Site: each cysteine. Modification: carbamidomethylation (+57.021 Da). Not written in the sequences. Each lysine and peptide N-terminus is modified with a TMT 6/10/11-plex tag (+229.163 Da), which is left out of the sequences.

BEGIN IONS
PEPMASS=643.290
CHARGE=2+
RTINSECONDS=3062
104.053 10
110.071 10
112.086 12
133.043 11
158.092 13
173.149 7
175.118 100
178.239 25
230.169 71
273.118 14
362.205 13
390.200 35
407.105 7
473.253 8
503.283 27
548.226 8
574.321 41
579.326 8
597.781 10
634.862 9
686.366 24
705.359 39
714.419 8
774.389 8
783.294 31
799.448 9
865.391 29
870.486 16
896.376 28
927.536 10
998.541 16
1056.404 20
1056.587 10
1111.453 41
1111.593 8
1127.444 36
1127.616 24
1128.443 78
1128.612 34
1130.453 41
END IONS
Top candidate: CIAMCMDR 0.99
Bond coverage: 6 of 7 | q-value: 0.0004 | Protein's organism: Felis catus | Neutral mass: 1284.565 Da
Fragment annotation: {"M immonium": 104.05, "R-NH3 immonium": 112.09, "C(cam) immonium": 133.04, "y1-NH3": 158.09, "y1": 175.12, "intact tag": 230.17, "y2-NH3": 273.12, "a1": 362.21, "b1": 390.20, "CMD internal": 407.11, "b2": 503.28, "b3": 574.32, "b4": 705.36, "y6": 783.29, "b5": 865.39, "y7": 896.38, "b7": 1111.45}
Probable co-eluting peptide: ENVNLAQIR/2 at m/z 643.38, with b2 473.25, b4 686.37, y6 714.42, b5 799.45, b6 870.49, y8 927.54, b7 998.54

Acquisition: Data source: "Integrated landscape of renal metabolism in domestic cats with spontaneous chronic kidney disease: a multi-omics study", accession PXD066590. Species of origin: Felis catus. Digestion of the proteins employed trypsin. What were the spectra measured on? Orbitrap Fusion Lumos.